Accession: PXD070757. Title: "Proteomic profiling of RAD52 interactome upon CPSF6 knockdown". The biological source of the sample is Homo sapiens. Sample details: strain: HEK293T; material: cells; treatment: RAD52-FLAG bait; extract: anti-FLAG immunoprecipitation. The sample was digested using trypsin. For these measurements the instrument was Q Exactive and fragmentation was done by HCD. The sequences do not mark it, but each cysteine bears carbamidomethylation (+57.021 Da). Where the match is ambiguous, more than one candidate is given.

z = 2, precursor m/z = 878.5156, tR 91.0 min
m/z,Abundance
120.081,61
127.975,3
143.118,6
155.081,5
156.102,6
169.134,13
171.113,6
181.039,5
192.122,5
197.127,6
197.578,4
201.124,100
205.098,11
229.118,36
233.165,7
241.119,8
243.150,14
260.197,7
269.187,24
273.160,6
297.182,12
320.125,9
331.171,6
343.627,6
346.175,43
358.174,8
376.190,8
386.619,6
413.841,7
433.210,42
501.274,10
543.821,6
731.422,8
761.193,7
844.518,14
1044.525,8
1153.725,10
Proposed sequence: DIFGLGPVLLLDATALK
Certainty: 0.90
PTMs: none; Elemental formula: C83H138N18O23; Monoisotopic mass: 1755.0182 Da; Explained intensity: 63%; Cleavages seen: 7 of 16; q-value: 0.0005; Observed mass: 1755.017 Da
What each peak is:
120.08 imm. F
143.12 GL-CO internal
155.08 GP internal
169.13 PV-CO internal
171.11 GL internal
197.13 PV internal
201.12 a2
205.10 FG internal
229.12 b2
260.20 y2
358.17 b3-H2O
376.19 b3
433.21 b4
731.42 y7
844.52 y8
1153.73 y11